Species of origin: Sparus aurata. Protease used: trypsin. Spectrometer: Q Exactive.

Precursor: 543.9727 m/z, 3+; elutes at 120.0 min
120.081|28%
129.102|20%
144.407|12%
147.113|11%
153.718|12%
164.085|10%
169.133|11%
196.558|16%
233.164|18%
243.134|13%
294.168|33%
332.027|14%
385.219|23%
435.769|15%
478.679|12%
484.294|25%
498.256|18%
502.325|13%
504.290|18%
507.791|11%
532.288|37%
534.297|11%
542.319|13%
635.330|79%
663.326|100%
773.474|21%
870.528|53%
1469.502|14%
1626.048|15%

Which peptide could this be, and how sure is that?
{"LRDFMPPGLTEIIK": 0.99}

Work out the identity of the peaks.
120.081 -> imm. F | 129.102 -> y1-H2O | 147.113 -> y1 | 243.134 -> int EI | 385.219 -> b3 | 435.769 -> y8 2+ | 484.294 -> y9 2+ | 498.256 -> int PGLTE | 502.325 -> y4 | 504.290 -> a4 | 532.288 -> b4 | 635.330 -> a5 | 663.326 -> b5 | 773.474 -> y7 | 870.528 -> y8

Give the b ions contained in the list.
b3, b4 and b5.

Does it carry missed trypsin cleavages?
The sequence shows 1: after R2.

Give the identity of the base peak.
m/z 663.326: b5, the first 5 residues (LRDFM), charge 1+.